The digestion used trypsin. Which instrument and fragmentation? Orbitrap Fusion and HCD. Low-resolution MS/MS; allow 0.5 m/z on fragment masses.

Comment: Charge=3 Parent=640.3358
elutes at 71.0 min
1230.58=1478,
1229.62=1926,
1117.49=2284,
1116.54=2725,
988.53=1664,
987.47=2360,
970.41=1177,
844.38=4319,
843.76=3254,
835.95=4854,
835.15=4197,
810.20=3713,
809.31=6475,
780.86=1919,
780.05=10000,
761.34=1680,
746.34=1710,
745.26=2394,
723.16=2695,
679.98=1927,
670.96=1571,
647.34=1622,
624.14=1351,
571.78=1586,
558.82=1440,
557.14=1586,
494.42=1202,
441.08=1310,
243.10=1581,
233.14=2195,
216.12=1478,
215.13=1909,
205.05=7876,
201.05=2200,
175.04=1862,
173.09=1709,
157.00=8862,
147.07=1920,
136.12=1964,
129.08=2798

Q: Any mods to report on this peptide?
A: No, none to report.

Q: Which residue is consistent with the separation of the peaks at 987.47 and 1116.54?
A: The step is 129.07; glutamate (E) has residue mass 129.04 and matches it.

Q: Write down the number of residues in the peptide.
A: It has 16 residues.

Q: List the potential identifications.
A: TMQSLEIELESLRNQK
Confidence: near certain

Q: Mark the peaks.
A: y1-18 (129.08), y1 (147.07), a2 (205.05), b2 (233.14), y8^2+ (494.42), y9^2+ (558.82), y11-18^2+ (670.96), y11^2+ (679.98), y6 (745.26), y13^2+ (780.05), y14^2+ (844.38), y8 (987.47), y8 isotope (988.53), y9 (1116.54), y9 isotope (1117.49), y10 (1229.62), y10 isotope (1230.58)

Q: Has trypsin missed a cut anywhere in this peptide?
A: Yes, 1; the enzyme did not cut after R13.

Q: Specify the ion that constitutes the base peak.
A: That peak, m/z 780.05, is y13^2+: the last 13 residues (SLEIELESLRNQK), charge 2+.

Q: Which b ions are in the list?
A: b2.

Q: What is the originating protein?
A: Keratin, type I cytoskeletal 18-A (krt18-a, P08802), residues 300 to 315 (other genes whose proteins hold it: 3).